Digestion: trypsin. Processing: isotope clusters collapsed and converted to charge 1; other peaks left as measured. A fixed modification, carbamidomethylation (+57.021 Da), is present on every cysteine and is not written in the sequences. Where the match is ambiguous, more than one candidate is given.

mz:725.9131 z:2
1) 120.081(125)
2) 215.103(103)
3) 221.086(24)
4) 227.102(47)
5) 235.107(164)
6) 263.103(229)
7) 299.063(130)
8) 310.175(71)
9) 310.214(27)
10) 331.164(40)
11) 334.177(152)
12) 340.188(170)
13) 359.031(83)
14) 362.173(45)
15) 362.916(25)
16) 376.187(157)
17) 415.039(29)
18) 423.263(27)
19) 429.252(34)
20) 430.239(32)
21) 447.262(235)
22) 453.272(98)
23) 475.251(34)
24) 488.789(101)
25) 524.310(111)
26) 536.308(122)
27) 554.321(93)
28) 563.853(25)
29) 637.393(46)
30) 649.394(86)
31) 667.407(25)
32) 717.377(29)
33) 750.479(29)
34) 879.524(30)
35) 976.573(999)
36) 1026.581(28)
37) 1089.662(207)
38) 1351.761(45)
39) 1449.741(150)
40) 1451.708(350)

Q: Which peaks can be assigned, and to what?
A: 310.175 (y2) | 423.263 (y3) | 524.310 (y4) | 637.393 (y5) | 750.479 (y6) | 879.524 (y7) | 976.573 (y8) | 488.789 (y8 2+) | 1089.662 (y9) | 1351.761 (y11) | 215.103 (b2) | 362.173 (b3) | 475.251 (b4) | 334.177 (a3) | 447.262 (a4) | 227.102 (int PE) | 235.107 (int N[Deamidated]F-CO) | 263.103 (int N[Deamidated]F) | 340.188 (int LPE) | 376.187 (int N[Deamidated]FL) | 453.272 (int LPEI) | 554.321 (int PEIIT) | 667.407 (int PEIITL) | 120.081 (immonium F)

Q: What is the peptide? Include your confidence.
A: VN[Deamidated]FLPEIITLYK
Certainty: secure
Close rivals: -

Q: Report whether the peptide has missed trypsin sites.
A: There are none.

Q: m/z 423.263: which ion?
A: m/z 423.263 is y3: the last 3 residues (LYK), charge 1+.